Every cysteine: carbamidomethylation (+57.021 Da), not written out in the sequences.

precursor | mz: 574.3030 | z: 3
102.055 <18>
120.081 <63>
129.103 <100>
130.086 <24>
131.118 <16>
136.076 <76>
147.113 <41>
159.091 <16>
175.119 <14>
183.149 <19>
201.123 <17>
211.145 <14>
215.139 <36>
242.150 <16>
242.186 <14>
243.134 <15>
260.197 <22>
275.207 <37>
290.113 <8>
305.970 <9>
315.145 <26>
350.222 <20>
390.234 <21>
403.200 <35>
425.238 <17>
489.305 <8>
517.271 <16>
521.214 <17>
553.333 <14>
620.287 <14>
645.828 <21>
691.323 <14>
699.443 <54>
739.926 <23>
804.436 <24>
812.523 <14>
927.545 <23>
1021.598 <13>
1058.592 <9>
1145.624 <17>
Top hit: IQGGGYSMDLPLVDKK
Posterior probability: 0.99
Modified residues: none
Formula: C76H125N19O24S
Precursor error: +0.4 ppm
Explained intensity: 50%
Bonds covered: 10 of 15
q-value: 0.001
Taxon: Clostridioides difficile
Observed mass: 1719.887 Da
Order not shown by the fragments: I1-Q2, G3-Y6, P11-L12
Fragment ions: y1 +K at 147.113, y2 +K at 275.207, y3 +D at 390.234, y4 +V at 489.305, y6 +PL at 699.443, y6++ at 350.222, y7 +L at 812.523, y8 +D at 927.545, y9 +M at 1058.592, y10 +S at 1145.624, b2 +IQ at 242.150, y1-H2O at 129.103, y1-NH3 at 130.086, internal PLVD at 425.238, internal PLVDK at 553.333, Y immonium at 136.076

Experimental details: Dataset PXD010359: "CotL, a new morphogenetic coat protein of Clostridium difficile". Sampled organism(s): Clostridioides difficile 630. Sample details: strain: 630; material: spores; extract: total spore proteins, urea 8 M. Digestion protease: trypsin. The peptide ions were fragmented by HCD; the mass spectrometer was Q Exactive HF.